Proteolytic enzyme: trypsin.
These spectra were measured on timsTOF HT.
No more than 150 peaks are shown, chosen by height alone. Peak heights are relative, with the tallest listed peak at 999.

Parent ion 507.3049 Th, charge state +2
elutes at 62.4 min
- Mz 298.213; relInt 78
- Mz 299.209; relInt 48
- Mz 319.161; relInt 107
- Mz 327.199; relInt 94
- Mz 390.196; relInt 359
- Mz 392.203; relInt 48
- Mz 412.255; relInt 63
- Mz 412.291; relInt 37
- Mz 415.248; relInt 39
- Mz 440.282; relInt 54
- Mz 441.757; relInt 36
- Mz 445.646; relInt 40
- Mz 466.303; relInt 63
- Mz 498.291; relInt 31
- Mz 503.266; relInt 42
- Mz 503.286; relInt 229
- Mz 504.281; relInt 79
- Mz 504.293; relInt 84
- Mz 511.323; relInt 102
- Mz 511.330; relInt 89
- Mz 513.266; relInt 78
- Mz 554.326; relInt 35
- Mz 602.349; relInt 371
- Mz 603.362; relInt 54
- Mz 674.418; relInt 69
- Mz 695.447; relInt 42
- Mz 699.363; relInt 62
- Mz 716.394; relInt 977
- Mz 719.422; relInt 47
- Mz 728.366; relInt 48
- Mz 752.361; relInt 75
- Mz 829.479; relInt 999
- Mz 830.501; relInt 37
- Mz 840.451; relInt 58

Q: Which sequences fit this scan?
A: ALLNVIADGK
Reliability: 99%

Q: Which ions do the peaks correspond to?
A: 319.161 = y3+ | 390.196 = y4+ | 503.286 = y5+ | 602.349 = y6+ | 716.394 = y7+ | 829.479 = y8+ | 415.248 = y8++ | 298.213 = b3+ | 412.255 = b4+ | 511.323 = b5+ | 695.447 = b7+ | 699.363 = y7-NH3+ | 498.291 = parent-H2O++ | 504.293 = y5+ M+1

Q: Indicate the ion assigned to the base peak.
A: The annotation at m/z 829.479 is y8+, which stands for the last 8 residues (LNVIADGK), charge 1+.

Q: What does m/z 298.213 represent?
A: m/z 298.213, ion b3+, the first 3 residues (ALL), charge 1+.